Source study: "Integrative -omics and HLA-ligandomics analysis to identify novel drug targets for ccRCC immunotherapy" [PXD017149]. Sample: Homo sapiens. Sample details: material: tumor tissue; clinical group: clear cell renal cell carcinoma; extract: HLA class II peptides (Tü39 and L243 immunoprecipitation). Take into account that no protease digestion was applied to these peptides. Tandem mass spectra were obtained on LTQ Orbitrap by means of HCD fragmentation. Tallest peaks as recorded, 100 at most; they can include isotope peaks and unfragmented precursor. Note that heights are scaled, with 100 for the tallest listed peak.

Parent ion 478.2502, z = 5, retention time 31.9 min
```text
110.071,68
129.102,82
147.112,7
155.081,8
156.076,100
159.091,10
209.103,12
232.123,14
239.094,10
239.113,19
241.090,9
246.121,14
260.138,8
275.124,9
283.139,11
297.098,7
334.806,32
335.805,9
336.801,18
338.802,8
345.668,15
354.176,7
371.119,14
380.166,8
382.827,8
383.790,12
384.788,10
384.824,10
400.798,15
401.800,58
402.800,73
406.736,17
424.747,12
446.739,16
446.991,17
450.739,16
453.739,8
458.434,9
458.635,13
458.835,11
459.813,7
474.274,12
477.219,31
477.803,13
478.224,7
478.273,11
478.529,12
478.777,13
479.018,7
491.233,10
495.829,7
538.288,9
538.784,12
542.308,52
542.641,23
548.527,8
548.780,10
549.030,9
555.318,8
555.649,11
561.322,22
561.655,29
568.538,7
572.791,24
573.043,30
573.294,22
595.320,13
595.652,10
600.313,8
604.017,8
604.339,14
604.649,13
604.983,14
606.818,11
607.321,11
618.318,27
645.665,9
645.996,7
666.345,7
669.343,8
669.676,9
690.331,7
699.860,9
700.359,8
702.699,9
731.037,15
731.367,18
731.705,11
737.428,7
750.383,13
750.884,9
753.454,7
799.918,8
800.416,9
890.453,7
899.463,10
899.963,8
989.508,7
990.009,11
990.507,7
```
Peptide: VPGQAHAQVTWHKRGGSLPSHH, probability 99%
Modifications: none; Precursor mass error: -0.4 ppm; Matched intensity: 31%; Backbone bonds with an ion: 13 of 21; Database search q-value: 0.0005; Species: Homo sapiens; Observed mass: 2386.215 Da; Residues whose order the peaks leave open: G3-Q4, H6-Q8, K13-S17, S20-H21
Fragment ions:
110.07  imm. H
156.08  y1
159.09  imm. W
239.11  y4++
275.12  y2-H2O
283.14  int. PGQ
354.18  int. PGQA
380.17  y3
458.43  y21^5
458.64  y21^5 M+1
458.84  y21^5 M+2
491.23  int. PGQAH
538.29  y10++
606.82  y11++
607.32  y11++ M+1
645.67  y17+++
646.00  y17+++ M+1
669.34  y18+++
669.68  y18+++ M+1
699.86  y12++
700.36  y12++ M+1
731.04  y20+++
731.37  y20+++ M+1
731.71  y20+++ M+2
750.38  y13++
750.88  y13++ M+1
799.92  y14++
800.42  y14++ M+1
890.45  b17-H2O++
899.46  b17++
899.96  b17++ M+1
989.51  b10
990.51  b10 M+1